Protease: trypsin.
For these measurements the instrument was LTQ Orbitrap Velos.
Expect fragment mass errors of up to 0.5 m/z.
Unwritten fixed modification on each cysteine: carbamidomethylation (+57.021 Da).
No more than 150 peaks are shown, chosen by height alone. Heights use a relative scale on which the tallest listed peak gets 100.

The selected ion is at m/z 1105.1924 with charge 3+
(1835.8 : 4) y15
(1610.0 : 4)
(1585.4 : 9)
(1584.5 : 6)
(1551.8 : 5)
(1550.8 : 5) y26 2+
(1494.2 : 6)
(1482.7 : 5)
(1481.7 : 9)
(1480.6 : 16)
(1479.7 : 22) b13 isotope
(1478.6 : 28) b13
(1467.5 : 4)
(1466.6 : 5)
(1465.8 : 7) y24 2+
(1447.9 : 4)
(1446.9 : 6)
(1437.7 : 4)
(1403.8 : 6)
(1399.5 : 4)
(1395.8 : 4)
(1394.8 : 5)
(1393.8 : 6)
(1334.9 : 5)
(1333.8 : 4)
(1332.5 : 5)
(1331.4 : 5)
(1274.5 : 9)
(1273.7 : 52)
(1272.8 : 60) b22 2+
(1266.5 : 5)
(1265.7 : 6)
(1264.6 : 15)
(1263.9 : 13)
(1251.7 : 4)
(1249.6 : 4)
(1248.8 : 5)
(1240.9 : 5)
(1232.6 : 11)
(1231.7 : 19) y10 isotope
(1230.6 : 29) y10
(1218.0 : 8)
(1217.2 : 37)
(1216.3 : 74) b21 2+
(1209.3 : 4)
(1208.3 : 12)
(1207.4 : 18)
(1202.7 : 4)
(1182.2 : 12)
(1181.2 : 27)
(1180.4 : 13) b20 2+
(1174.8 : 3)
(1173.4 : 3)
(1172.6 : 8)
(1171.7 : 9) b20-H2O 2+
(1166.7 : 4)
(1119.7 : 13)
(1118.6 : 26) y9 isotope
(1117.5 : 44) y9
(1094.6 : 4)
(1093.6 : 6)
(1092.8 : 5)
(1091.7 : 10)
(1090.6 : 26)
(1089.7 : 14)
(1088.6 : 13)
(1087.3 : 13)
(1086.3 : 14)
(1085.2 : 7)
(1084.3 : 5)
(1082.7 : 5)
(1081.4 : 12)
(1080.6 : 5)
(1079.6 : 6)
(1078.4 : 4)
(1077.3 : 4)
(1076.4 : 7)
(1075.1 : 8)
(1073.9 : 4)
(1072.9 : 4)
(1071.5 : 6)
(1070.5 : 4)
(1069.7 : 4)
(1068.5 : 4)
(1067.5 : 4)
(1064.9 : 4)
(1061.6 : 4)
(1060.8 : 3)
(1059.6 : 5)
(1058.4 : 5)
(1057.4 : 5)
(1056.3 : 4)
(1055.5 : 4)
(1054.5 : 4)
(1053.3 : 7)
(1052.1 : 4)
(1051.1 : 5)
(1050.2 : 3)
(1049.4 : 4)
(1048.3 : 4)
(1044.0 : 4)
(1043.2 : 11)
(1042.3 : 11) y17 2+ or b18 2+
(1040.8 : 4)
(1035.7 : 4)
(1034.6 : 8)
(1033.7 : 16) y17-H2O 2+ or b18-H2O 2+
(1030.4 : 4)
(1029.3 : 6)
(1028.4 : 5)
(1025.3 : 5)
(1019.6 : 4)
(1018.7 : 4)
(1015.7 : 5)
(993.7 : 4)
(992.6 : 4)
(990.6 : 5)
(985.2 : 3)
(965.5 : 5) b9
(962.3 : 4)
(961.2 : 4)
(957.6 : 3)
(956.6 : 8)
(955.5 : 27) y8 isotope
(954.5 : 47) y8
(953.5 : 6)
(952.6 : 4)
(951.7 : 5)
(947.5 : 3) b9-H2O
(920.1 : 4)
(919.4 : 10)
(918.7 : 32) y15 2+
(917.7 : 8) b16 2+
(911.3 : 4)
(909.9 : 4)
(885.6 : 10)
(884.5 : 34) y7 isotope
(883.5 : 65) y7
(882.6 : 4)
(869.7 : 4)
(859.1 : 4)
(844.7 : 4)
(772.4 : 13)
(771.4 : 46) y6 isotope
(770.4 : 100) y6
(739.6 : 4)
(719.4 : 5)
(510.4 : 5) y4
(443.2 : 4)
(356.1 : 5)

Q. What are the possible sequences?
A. NVAVFDTAFHQTM[+15.9949]PEESYLYALPYSLYK
P(correct): 0.98
Alternatives: none close

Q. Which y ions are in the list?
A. y4, y6, y7, y8, y9, y10, y15, y24 and y26.

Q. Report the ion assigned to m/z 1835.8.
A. The ion observed at m/z 1835.8 is y15. It represents the last 15 residues (PEESYLYALPYSLYK), charge 1+.

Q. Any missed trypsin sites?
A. No, none.